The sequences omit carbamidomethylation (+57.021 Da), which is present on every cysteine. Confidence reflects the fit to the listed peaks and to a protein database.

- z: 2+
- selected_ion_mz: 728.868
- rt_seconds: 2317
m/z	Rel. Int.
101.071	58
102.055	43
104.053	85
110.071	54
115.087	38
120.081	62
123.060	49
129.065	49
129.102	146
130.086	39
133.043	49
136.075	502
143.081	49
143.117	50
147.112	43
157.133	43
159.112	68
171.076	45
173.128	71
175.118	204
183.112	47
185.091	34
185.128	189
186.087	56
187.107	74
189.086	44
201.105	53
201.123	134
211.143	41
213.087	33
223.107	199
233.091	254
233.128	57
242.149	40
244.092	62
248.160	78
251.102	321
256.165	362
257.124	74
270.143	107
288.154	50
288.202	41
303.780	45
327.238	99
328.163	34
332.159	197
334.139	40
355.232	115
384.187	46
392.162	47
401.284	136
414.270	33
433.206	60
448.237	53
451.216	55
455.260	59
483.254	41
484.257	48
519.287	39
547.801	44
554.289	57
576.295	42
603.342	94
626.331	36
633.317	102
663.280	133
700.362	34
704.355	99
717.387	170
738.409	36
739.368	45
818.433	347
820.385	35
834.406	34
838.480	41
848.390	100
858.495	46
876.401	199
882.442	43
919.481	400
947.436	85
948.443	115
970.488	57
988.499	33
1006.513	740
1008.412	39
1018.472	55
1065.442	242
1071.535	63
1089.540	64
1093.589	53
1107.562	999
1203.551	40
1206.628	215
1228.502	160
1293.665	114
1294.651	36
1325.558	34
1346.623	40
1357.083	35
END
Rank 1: YSVTSTTNSDLLR
Match confidence: secure
Runners-up: none close
Modified residues: none
Matched intensity: 55%
Bond coverage: 11 of 12
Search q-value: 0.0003
Order not fixed by the main ion series: S9-D10
Fragment annotation:
- Imm-Y, 136.08
- SV-CO internal, 159.11
- TS-H2O internal, 171.08
- VT-CO internal, 173.13
- y1+, 175.12
- VT-H2O internal, 183.11
- SV internal, 187.11
- TS internal, 189.09
- VT internal, 201.12
- a2+, 223.11
- b2-H2O+, 233.09
- b2+, 251.10
- SVT-H2O internal, 270.14
- SVT internal, 288.15
- y2+, 288.20
- b3-H2O+, 332.16
- y3+, 401.28
- b4-H2O+, 433.21
- b4+, 451.22
- y10++, 554.29
- y5+, 603.34
- y6-NH3+, 700.36
- y6+, 717.39
- y7+, 818.43
- y8+, 919.48
- y9-H2O+, 988.50
- y9+, 1006.51
- y10-H2O+, 1089.54
- y10+, 1107.56
- y11+, 1206.63
- y12+, 1293.67

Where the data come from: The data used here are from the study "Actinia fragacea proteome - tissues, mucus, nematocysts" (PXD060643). Sample source (organism): Actinia fragacea. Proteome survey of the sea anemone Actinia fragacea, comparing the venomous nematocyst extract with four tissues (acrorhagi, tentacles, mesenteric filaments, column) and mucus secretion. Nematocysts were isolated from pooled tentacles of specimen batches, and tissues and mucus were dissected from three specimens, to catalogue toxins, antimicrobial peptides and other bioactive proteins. Experimental condition: extract: SDT buffer protein extract, trypsin digest. The protease here was trypsin. The spectra come from Q Exactive HF, and fragmentation was by HCD.